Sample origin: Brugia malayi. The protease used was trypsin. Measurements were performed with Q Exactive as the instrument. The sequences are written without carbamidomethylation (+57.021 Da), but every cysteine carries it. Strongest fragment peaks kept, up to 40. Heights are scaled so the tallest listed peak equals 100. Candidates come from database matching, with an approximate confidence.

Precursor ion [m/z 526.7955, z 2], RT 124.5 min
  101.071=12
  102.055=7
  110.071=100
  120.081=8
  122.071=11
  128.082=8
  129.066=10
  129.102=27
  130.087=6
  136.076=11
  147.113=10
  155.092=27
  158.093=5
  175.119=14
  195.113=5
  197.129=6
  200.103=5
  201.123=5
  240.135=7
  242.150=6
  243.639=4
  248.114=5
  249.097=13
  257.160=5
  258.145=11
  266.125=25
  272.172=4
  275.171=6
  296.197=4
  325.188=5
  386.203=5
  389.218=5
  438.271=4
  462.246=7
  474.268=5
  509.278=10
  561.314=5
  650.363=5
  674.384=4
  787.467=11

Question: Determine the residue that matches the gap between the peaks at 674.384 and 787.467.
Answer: The distance between the peaks is 113.083, which fits the residue mass of leucine or isoleucine (L/I), 113.084.

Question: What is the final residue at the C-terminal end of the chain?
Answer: The residue is lysine (K).

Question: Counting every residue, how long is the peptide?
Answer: The peptide has 9 residues.

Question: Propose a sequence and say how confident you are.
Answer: HQLTVAQQK (very high)

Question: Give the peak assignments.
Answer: 101.071: imm(Q), 110.071: imm(H), 129.102: y1-H2O, 130.087: y1-NH3, 147.113: y1, 200.103: int(AQ), 201.123: int(TV), 242.150: int(QL), 248.114: b2-H2O, 249.097: b2-NH3, 257.160: y2-H2O, 258.145: y2-NH3, 266.125: b2, 275.171: y2, 386.203: y3-NH3, 462.246: b4-H2O, 474.268: y4, 561.314: b5-H2O, 650.363: b6, 674.384: y6, 787.467: y7

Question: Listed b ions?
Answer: b2 and b6.

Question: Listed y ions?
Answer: y1, y2, y4, y6 and y7.